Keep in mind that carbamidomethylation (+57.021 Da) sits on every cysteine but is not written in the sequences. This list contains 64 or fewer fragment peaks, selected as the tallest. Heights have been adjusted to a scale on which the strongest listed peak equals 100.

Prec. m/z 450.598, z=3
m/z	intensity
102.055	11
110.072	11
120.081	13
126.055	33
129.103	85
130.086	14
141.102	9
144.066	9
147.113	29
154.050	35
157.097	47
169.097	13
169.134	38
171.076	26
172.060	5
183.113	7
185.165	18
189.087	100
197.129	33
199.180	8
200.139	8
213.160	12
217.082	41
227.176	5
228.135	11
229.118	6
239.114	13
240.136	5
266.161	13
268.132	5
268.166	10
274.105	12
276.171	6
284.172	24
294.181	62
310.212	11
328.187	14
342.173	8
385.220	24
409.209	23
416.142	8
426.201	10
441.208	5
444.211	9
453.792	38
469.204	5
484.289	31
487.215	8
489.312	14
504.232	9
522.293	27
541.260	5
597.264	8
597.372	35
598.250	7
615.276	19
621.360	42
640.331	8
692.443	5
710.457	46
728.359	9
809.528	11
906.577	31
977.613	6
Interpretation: SEGVAPVLIVTHK (prob. 0.99)
Calculated mass: 1348.7715 Da | Backbone bonds with an ion: 11 of 12 | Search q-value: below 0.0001
Peak identities:
| m/z | ion |
|---|---|
| 102.055 | Imm-E |
| 110.072 | Imm-H |
| 129.103 | y1-H2O |
| 130.086 | y1-NH3 |
| 141.102 | internal AP-CO |
| 147.113 | y1 |
| 157.097 | internal GV |
| 169.097 | internal AP |
| 169.134 | internal PV-CO |
| 185.165 | internal VL-CO |
| 189.087 | a2 |
| 197.129 | internal PV |
| 199.180 | internal LI-CO |
| 213.160 | internal VL |
| 217.082 | b2 |
| 227.176 | internal LI |
| 228.135 | internal GVA |
| 239.114 | internal TH |
| 266.161 | y2-H2O |
| 268.166 | internal VAP |
| 274.105 | b3 |
| 284.172 | y2 |
| 310.212 | internal PVL |
| 385.220 | y3 |
| 426.201 | b5-H2O |
| 444.211 | b5 |
| 453.792 | y8 2+ |
| 484.289 | y4 |
| 489.312 | y9 2+ |
| 541.260 | b6 |
| 597.372 | y5 |
| 640.331 | b7 |
| 692.443 | y6-H2O |
| 710.457 | y6 |
| 809.528 | y7 |
| 906.577 | y8 |
| 977.613 | y9 |
Likely interfering peptide: AKDGDQIVIDFK [z=3] - b2 200.139, y2 294.181, y3 409.209, b5 487.215, y4 522.293, b6 615.276, y5 621.360, b7 728.359

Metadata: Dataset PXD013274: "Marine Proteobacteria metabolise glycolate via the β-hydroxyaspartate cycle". The sample was prepared from Paracoccus denitrificans PD1222. Conditions of this sample: strain: PD1222; material: cells; time: mid-exponential phase; extract: SDS lysate, tryptic peptides (SP3). Enzymatic digestion was performed using trypsin. The measurements were made on Q Exactive.